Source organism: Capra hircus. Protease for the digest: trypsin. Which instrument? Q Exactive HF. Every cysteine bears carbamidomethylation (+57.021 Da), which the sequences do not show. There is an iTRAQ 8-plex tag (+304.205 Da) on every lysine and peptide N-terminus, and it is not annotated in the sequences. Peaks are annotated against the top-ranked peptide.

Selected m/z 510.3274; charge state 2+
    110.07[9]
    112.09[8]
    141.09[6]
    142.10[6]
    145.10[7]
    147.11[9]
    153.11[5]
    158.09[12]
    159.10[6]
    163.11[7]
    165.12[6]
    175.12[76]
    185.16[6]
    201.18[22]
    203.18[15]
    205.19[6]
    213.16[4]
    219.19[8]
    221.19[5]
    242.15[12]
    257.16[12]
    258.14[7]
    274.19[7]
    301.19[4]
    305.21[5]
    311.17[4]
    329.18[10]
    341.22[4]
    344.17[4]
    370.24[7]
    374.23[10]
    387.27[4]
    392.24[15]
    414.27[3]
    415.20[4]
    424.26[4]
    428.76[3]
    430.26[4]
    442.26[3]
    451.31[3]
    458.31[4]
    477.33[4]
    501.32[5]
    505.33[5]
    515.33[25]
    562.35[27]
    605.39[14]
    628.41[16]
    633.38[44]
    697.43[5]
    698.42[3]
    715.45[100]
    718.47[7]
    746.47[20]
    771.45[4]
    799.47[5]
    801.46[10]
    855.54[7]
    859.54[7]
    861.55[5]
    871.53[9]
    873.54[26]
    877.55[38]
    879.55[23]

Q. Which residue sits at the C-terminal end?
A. Arginine, symbol R.

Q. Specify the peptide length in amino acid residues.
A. 7 amino acid residues.

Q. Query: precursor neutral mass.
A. 1018.640 Da, the result of (m/z minus 1.00728) times 2.

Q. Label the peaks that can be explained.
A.
y1: 175.12
y2: 274.19
y3: 387.27
y4: 458.31
y5: 515.33
y6: 628.41
b1: 392.24
b2: 505.33
b3: 562.35
b4: 633.38
b5: 746.47
y1-NH3: 158.09
y2-NH3: 257.16
y3-NH3: 370.24
a2: 477.33
a4: 605.39
a5: 718.47
precursor-H2O 2+: 501.32
int LGA: 242.15
int GALV: 341.22
immonium R-NH3: 112.09
tag ion: 305.21

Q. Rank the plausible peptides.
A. SLGALVR
P(correct): 99%

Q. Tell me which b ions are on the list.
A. b1, b2, b3, b4 and b5.

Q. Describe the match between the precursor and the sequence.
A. -3.9 ppm, based on a calculated m/z of 510.3294.

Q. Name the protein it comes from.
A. Peroxisomal multifunctional enzyme type 2 (HSD17B4, A0A452EBH2), residues 252 to 258 (other genes whose proteins hold it: 4).

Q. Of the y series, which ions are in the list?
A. y1, y2, y3, y4, y5 and y6.